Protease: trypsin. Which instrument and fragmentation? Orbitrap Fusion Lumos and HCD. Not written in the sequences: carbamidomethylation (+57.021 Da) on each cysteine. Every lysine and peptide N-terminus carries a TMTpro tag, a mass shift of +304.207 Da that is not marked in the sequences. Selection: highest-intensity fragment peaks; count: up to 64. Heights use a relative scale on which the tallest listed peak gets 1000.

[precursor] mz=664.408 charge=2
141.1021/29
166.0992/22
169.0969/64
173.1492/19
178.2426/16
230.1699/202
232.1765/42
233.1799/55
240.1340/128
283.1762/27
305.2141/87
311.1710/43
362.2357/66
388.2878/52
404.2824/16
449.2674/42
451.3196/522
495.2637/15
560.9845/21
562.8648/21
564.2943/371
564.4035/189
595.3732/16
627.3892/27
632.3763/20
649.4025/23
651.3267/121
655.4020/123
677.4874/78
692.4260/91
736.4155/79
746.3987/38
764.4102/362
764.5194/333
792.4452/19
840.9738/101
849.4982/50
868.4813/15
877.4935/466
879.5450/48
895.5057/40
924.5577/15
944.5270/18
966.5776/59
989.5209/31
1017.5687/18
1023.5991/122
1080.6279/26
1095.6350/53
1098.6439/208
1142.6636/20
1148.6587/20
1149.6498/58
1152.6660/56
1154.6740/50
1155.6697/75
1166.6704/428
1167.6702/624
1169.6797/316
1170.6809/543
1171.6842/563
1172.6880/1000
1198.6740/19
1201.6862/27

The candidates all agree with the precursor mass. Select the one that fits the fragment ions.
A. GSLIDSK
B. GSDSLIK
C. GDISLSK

Final answer: B, GSDSLIK. Matched b and y ions: 6 for A, 12 for B and 4 for C.

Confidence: high, 99%
Peak identities: {"451.3196": "y1", "564.4035": "y2", "677.4874": "y3", "764.5194": "y4", "879.5450": "y5", "966.5776": "y6", "362.2357": "b1", "449.2674": "b2", "564.2943": "b3", "651.3267": "b4", "764.4102": "b5", "877.4935": "b6", "746.3987": "b5-H2O", "736.4155": "a5", "849.4982": "a6", "655.4020": "precursor-H2O++", "305.2141": "whole tag"}